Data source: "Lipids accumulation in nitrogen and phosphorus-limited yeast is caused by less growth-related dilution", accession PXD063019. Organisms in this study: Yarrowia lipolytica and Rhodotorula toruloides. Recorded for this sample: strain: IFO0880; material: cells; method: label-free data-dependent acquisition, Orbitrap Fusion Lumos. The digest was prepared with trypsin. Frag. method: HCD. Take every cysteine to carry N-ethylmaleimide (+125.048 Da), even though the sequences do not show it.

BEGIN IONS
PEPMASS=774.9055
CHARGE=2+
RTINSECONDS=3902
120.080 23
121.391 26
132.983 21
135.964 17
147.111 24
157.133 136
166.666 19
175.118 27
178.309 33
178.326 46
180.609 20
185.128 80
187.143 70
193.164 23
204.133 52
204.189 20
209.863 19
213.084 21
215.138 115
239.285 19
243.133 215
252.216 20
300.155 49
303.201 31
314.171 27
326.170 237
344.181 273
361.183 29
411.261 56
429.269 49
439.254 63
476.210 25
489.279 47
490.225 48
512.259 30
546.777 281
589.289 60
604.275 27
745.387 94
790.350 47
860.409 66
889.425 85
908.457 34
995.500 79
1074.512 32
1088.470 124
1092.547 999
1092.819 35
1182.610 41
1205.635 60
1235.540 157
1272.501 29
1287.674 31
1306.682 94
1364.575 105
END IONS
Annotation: y1 (147.11) | y2 (204.13) | y3 (303.20) | y4 (489.28) | y6 (745.39) | y7 (908.46) | y8 (995.50) | y9 (1092.55) | y9^2 (546.78) | y10 (1205.64) | y11 (1306.68) | b2 (243.13) | b3 (344.18) | b3-18 (326.17) | b4-18 (439.25) | a2 (215.14) | int. PSYQ (476.21) | int. PSYQQW (790.35)
Matches: {"LETLPSYQQWVGK": 0.99}
Molecular formula: C72H109N17O21; Calculated mass: 1547.7984 Da; Precursor error: -1.3 ppm; Bonds covered: 10 of 12; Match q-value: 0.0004; Measured neutral mass: 1547.796 Da; Order not fixed by the main ion series: L1-E2
Further peaks fit a co-eluting peptide: AIEFCDGVVEGER [z=2] - y1 (175.12) | b2 (185.13) | b3 (314.17) | y3 (361.18) | y4 (490.23) | y5 (589.29) | y8 (860.41) | y9 (1088.47) | y11 (1364.58)